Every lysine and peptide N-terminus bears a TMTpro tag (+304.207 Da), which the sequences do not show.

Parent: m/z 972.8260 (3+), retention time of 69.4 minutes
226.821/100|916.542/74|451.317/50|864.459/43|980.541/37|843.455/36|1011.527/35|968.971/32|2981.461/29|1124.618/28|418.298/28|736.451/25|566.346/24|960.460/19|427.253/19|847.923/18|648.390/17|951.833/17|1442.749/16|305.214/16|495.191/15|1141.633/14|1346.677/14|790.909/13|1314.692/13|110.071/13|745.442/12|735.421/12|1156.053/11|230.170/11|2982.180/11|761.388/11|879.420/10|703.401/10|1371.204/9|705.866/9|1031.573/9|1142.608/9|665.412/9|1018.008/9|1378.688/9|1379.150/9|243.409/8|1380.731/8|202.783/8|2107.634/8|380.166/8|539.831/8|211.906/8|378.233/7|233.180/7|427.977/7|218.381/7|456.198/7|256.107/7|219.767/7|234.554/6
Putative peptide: ITESEFLW[+3.9949]QHNQDPM[+15.9949]AVDK
Chance of being right: 80%
Competing matches: ITESEFLW[+3.9949]QHNQDP[+15.9949]MAVDK, 10%
Too few site-determining ions to place the modification firmly.
What each peak is for the first candidate:
226.821/100 = ?|916.542/74 = y6-CH4SO|451.317/50 = y1|864.459/43 = b5|980.541/37 = y6|843.455/36 = ?|1011.527/35 = b6|968.971/32 = b13 2+|2981.461/29 = ?|1124.618/28 = b7|418.298/28 = b1|736.451/25 = y4|566.346/24 = y2|960.460/19 = b13-NH3 2+|427.253/19 = ?|847.923/18 = ?|648.390/17 = b3|951.833/17 = ?|1442.749/16 = b9|305.214/16 = intact tag|495.191/15 = int HNQD|1141.633/14 = ?|1346.677/14 = ?|790.909/13 = ?|1314.692/13 = b8|110.071/13 = imm. H|745.442/12 = ?|735.421/12 = b4|1156.053/11 = ?|230.170/11 = ?|2982.180/11 = ?|761.388/11 = ?|879.420/10 = ?|703.401/10 = ?|1371.204/9 = ?|705.866/9 = ?|1031.573/9 = y7-CH4SO|1142.608/9 = ?|665.412/9 = y3|1018.008/9 = y14-H2O 2+|1378.688/9 = ?|1379.150/9 = ?|243.409/8 = ?|1380.731/8 = ?|202.783/8 = ?|2107.634/8 = ?|380.166/8 = int QHN|539.831/8 = ?|211.906/8 = ?|378.233/7 = ?|233.180/7 = ?|427.977/7 = ?|218.381/7 = ?|456.198/7 = int W[+3.9949]QH|256.107/7 = ?|219.767/7 = ?|234.554/6 = ?

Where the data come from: The digestion used trypsin. These spectra were measured on Orbitrap Fusion Lumos.